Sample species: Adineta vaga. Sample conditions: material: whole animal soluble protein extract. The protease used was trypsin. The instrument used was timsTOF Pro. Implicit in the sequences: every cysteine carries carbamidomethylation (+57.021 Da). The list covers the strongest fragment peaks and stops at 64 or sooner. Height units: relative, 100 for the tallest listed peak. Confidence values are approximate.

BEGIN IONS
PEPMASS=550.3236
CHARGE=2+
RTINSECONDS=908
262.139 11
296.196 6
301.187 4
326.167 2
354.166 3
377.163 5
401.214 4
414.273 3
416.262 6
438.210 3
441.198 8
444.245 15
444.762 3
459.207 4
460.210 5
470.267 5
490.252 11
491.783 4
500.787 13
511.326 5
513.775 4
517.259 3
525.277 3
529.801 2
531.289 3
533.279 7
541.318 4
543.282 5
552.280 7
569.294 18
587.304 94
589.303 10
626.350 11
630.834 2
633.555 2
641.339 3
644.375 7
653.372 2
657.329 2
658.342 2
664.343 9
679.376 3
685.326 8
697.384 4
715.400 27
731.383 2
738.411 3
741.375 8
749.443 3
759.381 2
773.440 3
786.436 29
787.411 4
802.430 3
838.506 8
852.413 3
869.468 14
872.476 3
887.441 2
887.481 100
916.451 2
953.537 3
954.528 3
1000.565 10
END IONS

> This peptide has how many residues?
It has 10 residues.

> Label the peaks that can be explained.
ion	m/z
y2 +DK	262.139
y3 +D	377.163
y4 +L	490.252
y5 +P	587.304
y6 +K	715.400
y7 +A	786.436
y8 +T	887.481
y8++	444.245
y9 +I	1000.565
y9++	500.787
b8	838.506
b9 +D	953.537
y5-H2O	569.294
y6-H2O	697.384
y8-H2O	869.468
y9-H2O++	491.783
b3-H2O	296.196
prec-H2O++	541.318
int(TAK)	301.187
int(ITAK)	414.273
int(PLDD)	441.198

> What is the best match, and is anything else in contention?
VITAKPLDDK
Match confidence: very high, 99%
Alternatives: n/a

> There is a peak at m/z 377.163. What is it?
You are looking at y3 at m/z 377.163, which corresponds to the last 3 residues (DDK), charge 1+.

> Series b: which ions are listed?
b8 and b9.